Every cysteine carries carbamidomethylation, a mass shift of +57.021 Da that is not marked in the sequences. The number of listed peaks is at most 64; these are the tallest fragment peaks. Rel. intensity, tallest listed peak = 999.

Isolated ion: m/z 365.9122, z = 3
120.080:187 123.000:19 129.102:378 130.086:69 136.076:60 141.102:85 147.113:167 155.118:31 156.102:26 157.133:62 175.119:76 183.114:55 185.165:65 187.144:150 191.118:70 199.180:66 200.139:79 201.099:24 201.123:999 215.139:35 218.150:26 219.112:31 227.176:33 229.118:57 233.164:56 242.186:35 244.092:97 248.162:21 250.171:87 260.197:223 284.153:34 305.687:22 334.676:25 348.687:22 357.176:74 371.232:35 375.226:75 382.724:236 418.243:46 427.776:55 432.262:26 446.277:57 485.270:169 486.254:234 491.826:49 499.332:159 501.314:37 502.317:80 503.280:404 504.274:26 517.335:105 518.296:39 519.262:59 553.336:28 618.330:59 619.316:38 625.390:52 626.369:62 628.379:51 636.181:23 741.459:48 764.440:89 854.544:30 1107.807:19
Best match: LKLLEPVKR (0.90)
Theoretical neutral mass: 1094.7176 Da
Precursor neutral mass: 1094.715 Da
Order taken from the database: P6-K8
Peak identities:
- y4, 499.332
- y4(2+), 250.171
- y1, 175.119
- y7(2+), 427.776
- y5, 628.379
- y8(2+), 491.826
- y6, 741.459
- b2, 242.186
- y6(2+), 371.232
- y7, 854.544
- y5-18(2+), 305.687

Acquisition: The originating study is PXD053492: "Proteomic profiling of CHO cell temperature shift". The sample under study is from Cricetulus griseus. Recorded for this sample: strain: CHO-K1 (monoclonal antibody producing); material: cells; medium: SFM-II; treatment: 37 °C (no shift). For digestion, trypsin was used. Tandem mass spectra were obtained on Orbitrap Eclipse by means of HCD fragmentation.